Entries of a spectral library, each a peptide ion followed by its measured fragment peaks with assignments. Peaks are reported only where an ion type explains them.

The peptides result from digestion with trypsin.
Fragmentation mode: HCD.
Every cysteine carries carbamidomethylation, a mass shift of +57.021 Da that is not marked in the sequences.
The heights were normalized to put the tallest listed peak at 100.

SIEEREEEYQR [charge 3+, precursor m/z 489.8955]
[101.0715,4%] [immonium Q]
[102.0554,4%] [immonium E]
[136.0760,18%] [immonium Y]
[158.0931,7%] [y1-NH3]
[173.1287,100%] [a2]
[175.1192,36%] [y1]
[201.1235,20%] [b2]
[215.1398,2%] [int. IE-CO]
[243.1349,3%] [int. IE]
[286.1523,3%] [y2-NH3]
[303.1776,3%] [y2]
[466.2416,9%] [y3]
[505.2409,13%] [y7++]
[560.7537,2%] [y8-H2O++]
[569.7610,16%] [y8++]
[595.2814,3%] [y4]
[625.2762,11%] [y9-H2O++]
[634.2812,52%] [y9++]
[690.8229,3%] [y10++]
[724.3251,3%] [y5]
ID confidence: almost certain

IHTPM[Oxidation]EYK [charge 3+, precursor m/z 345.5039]
[110.0717,100%] [immonium H]
[129.1026,43%] [y1-H2O]
[130.0865,32%] [y1-NH3]
[136.0759,58%] [immonium Y]
[147.1130,39%] [y1]
[251.1505,30%] [b2]
[310.1756,22%] [y2]
[352.1983,20%] [b3]
[421.2083,24%] [y3-H2O]
[439.2193,6%] [y3]
[619.3091,6%] [y5-CH4SO]
ID confidence: almost certain

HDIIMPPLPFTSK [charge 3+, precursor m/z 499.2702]
[104.0533,15%] [immonium M]
[110.0717,100%] [immonium H]
[120.0811,96%] [immonium F]
[129.1025,26%] [y1-H2O]
[130.0866,7%] [y1-NH3]
[147.1128,11%] [y1]
[183.1492,15%] [int. PL-CO]
[201.1234,15%] [int. DI-CO]
[211.1443,11%] [int. PL]
[217.1339,15%] [int. PF-CO]
[225.0985,7%] [a2]
[229.1183,8%] [int. DI]
[234.1455,9%] [y2]
[245.1285,13%] [int. PF]
[249.1236,27%] [int. FT]
[253.0933,40%] [b2]
[308.1975,7%] [int. PPL]
[335.1927,21%] [y3]
[338.1825,8%] [a3]
[346.1757,14%] [int. PFT]
[348.1669,19%] [b3-H2O]
[366.1773,48%] [b3]
[433.2090,8%] [int. PFTS]
[443.7557,12%] [y8++]
[451.2670,12%] [a4]
[479.2617,63%] [b4]
[482.2603,12%] [y4]
[561.3029,8%] [y5-H2O]
[579.3137,74%] [y5]
[582.3087,7%] [a5]
[610.3019,68%] [b5]
[692.3973,8%] [y6]
[789.4510,26%] [y7]
[886.5063,14%] [y8]
ID confidence: almost certain

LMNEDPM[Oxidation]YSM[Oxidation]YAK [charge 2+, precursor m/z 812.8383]
[129.1023,27%] [y1-H2O]
[136.0756,8%] [immonium Y]
[147.1129,8%] [y1]
[217.1369,74%] [a2]
[218.1501,7%] [y2]
[245.1317,18%] [b2]
[341.1091,7%] [int. NED-H2O]
[359.1196,25%] [int. NED]
[359.1741,10%] [b3]
[381.2146,6%] [y3]
[511.7190,18%] [y8++]
[615.2841,7%] [y5]
[714.3487,7%] [y6-CH4SO]
[778.3412,8%] [y6]
[861.3875,9%] [y7-CH4SO]
[958.4321,100%] [y8-CH4SO]
[1022.4322,49%] [y8]
[1073.4598,22%] [y9-CH4SO]
[1137.4620,9%] [y9]
[1316.5490,8%] [y11-CH4SO]
ID confidence: almost certain

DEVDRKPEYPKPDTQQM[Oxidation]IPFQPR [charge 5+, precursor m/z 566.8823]
[101.0714,6%] [immonium Q]
[120.0812,4%] [immonium F]
[136.0759,9%] [immonium Y]
[175.1193,9%] [y1]
[213.0875,5%] [int. PD]
[217.0822,10%] [a2]
[217.1339,5%] [int. PF-CO]
[226.1551,4%] [int. KP]
[233.1289,10%] [int. YP-CO]
[245.0771,11%] [b2]
[245.1289,5%] [int. PF]
[255.1456,8%] [y2-NH3]
[261.1234,4%] [int. YP]
[272.1722,8%] [y2]
[322.6800,6%] [y5++]
[373.1879,8%] [int. PFQ]
[400.2300,6%] [y3]
[404.1571,6%] [int. QQM[Oxidation]]
[547.2988,12%] [y4]
[563.2821,3%] [precursor-H2O^5]
[600.2916,6%] [b15+++]
[627.3255,3%] [y5-NH3]
[642.9795,4%] [b16+++]
[644.3519,100%] [y5]
[743.3669,4%] [b6]
[785.3829,3%] [b13++]
[899.9377,4%] [b15++]
[1035.5153,7%] [y17-H2O++]
[1132.5277,3%] [b9]
ID confidence: almost certain